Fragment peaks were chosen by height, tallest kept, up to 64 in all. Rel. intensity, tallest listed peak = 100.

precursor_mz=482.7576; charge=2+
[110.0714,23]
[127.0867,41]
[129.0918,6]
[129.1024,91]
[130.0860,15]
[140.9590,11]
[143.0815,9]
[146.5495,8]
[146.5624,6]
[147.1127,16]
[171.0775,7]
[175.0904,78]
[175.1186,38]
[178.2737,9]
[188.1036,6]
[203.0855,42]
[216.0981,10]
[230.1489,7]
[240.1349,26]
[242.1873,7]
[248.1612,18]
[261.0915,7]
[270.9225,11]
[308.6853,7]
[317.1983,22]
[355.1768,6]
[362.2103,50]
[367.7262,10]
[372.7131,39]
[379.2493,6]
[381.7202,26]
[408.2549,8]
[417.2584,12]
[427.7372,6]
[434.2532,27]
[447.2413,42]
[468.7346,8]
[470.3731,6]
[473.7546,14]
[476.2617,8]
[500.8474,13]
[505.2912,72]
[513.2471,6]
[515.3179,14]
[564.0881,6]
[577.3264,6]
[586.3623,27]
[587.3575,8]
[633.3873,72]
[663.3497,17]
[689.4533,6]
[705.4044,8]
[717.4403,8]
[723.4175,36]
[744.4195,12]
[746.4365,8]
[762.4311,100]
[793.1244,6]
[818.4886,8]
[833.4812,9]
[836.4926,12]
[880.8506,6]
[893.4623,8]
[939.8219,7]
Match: AMEKAMKR [99%]
Modifications: none | Chemical formula: C39H73N13O11S2 | Theoretical neutral mass: 963.4994 Da | Precursor error: +1.3 ppm | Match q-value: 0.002 | From protein: RNA-splicing ligase RtcB homolog (RTCB, Q9Y3I0) | Position in protein: 276-283 | Species: Homo sapiens | Order not shown by the fragments: M6-K7
Peak assignments:
- y1, 175.1186
- y3, 434.2532
- y4, 505.2912
- y5, 633.3873
- y5²⁺, 317.1983
- y6, 762.4311
- y6²⁺, 381.7202
- y7, 893.4623
- y7²⁺, 447.2413
- b2, 203.0855
- y5-NH3²⁺, 308.6853
- y6-H2O, 744.4195
- y6-H2O²⁺, 372.7131
- b5-H2O, 513.2471
- a2, 175.0904
- prec-H2O²⁺, 473.7546
- int(ME), 261.0915
Likely interfering peptide: KIHAGPITK (2+, m/z 482.80): y1 147.1127, b2 242.1873, y2 248.1612, y5 515.3179, b7 717.4403, y7 723.4175, b8 818.4886

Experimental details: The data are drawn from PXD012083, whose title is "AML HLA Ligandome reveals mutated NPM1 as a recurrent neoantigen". Material from Homo sapiens was analysed. Conditions of this sample: clinical group: acute myeloid leukemia; extract: HLA-bound peptides (immunoprecipitation). Enzyme: none (no digestion step). Fragmentation: HCD.